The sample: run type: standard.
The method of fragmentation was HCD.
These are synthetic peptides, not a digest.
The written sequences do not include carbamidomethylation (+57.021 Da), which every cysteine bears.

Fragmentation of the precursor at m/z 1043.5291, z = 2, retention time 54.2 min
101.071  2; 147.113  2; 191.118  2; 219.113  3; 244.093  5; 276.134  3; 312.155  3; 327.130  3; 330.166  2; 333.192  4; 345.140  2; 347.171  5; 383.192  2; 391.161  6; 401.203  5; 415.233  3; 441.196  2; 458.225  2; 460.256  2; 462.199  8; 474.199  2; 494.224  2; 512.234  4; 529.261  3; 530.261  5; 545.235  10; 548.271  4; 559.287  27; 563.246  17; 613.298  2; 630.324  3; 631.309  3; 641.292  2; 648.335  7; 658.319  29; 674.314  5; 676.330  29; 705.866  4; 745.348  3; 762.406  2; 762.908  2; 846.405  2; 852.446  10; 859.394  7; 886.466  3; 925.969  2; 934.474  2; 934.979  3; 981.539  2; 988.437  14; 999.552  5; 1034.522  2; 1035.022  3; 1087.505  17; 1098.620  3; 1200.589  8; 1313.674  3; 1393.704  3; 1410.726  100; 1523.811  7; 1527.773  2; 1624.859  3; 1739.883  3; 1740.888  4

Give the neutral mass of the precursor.
2085.044 Da; that is (m/z − 1.00728) times 2.

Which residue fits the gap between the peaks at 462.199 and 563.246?
Between the peaks lies a gap of 101.047, matching threonine (T), for which the residue mass is 101.048.

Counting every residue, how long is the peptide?
18 amino acid residues.

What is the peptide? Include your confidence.
AFQDTLPLLVENADPEWK, probability 0.99

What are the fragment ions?
101.071,imm. Q
147.113,y1
191.118,a2
219.113,b2
244.093,int QD
276.134,int FQ
312.155,int DTL-H2O
327.130,int QDT-H2O
330.166,int DTL
333.192,y2
345.140,int QDT
347.171,b3
391.161,int FQD
458.225,int QDTL
462.199,b4
545.235,b5-H2O
559.287,y4
563.246,b5
648.335,y11-H2O++
658.319,b6-H2O
674.314,y5
676.330,b6
705.866,y12++
745.348,y6
762.406,y13++
762.908,y13++ iso1
859.394,y7
886.466,b8
925.969,y16-NH3++
934.474,y16++
934.979,y16++ iso1
981.539,b9-H2O
988.437,y8
999.552,b9
1034.522,prec-H2O++
1035.022,prec-NH3++
1087.505,y9
1098.620,b10
1200.589,y10
1313.674,y11
1393.704,y12-NH3
1410.726,y12
1523.811,y13
1527.773,b14
1624.859,y14
1739.883,y15
1740.888,y15 iso1

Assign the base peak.
m/z 1410.726 = y12; the last 12 residues (PLLVENADPEWK), charge 1+.

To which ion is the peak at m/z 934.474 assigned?
The peak at m/z 934.474 is the ion y16++, which here means the last 16 residues (QDTLPLLVENADPEWK), charge 2+.

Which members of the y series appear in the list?
y1, y2, y4, y5, y6, y7, y8, y9, y10, y11, y12, y13, y14, y15 and y16.